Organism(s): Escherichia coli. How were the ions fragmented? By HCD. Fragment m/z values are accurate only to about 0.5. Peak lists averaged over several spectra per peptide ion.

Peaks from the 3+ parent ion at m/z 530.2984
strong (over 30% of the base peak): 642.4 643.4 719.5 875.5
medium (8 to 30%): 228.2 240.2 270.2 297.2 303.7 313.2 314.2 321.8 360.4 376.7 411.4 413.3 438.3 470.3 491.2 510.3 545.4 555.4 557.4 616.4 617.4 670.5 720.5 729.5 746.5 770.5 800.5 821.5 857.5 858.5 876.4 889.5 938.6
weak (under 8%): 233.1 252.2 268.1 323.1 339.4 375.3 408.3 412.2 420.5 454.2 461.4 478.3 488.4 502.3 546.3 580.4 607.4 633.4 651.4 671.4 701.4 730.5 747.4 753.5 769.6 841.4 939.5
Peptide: AAPATPAAPAQPGLLSR
Conf.: confident
Close rivals: none
Elemental formula: C70H117N21O21 | Share of listed intensity explained: 34% | Protein's organism: Escherichia coli | Residues the ladder does not order: A1-P3, A4-A7, L15-R17
Annotated peaks: y3 (375.3), y4 (488.4), y5 (545.4), y6 (642.4), y6++ (321.8), y7 (770.5), y8 (841.4), y9 (938.6), b3 (240.2), b7 (580.4), b8 (651.4), y7-NH3 (753.5), b6-H2O (491.2), b8-H2O (633.4), y4-H2O or y9++ (470.3), y5 isotope (546.3), y6 isotope (643.4), y9 isotope (939.5)